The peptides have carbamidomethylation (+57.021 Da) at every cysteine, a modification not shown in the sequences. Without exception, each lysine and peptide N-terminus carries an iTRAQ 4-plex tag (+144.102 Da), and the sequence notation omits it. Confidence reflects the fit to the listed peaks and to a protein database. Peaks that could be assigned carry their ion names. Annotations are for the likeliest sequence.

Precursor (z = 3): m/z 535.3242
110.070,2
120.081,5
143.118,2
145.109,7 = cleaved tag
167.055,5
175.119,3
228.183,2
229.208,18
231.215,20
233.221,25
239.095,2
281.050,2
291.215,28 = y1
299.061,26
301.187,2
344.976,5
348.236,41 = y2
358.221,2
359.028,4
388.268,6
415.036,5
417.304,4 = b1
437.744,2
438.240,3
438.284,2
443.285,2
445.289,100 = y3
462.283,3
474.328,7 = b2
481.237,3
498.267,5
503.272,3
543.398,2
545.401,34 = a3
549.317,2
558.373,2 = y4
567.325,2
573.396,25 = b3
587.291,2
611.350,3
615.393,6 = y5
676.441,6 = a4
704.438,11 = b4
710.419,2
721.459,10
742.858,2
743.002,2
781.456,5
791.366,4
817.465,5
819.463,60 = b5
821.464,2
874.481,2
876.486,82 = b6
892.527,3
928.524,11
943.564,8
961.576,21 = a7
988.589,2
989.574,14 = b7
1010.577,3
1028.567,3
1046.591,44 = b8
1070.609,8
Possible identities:
#1 KGVMDGLGLPGK	99%
Molecular formula: C63[13C]9H126N17[15N]3O18S
Precursor mass error: +0.9 ppm
Share of listed intensity explained: 67%
Bond coverage: 11 of 11
Organism: Neisseria gonorrhoeae
Residues the ladder does not order: none

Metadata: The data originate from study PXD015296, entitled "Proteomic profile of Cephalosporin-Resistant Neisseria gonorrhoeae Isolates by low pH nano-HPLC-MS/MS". Species of origin: Neisseria gonorrhoeae. Sample details: material: cells; medium: GC agar; time: 20 h growth; extract: whole-cell lysate, tryptic peptides; itraq channels: reference strain ATCC 49226 (114) and three cephalosporin-resistant clinical isolates (115, 116, 117). Protein digestion was performed with trypsin. Which instrument? Q Exactive.